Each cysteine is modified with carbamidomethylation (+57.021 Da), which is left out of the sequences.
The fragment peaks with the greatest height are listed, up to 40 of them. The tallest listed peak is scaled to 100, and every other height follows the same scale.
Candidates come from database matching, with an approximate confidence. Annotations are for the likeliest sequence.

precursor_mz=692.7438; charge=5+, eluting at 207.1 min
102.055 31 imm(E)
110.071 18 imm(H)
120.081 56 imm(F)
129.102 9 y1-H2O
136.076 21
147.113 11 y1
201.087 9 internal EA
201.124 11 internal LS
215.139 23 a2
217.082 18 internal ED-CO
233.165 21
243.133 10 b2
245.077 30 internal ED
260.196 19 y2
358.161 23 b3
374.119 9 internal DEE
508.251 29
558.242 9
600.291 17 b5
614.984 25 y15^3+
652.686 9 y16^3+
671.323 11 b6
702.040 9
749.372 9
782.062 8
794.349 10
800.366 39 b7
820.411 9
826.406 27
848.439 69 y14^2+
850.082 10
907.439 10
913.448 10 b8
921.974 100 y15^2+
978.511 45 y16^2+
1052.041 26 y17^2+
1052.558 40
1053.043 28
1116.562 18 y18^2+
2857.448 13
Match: LEDLEAELADEEFLFGDVELSRHERQELK, probability 0.90
Formula: C151H235N39O54
Error: -0.4 ppm
Share of listed intensity explained: 72%
Bonds covered: 13 of 28
Organism: Homo sapiens
Order not shown by the fragments: L1-E2, L4-E5, A9-E11, G16-E27

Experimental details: The sample was obtained from Homo sapiens. Sample details: method: Q Exactive, LC-MS/MS. Protease used: trypsin. Fragmentation mode: HCD.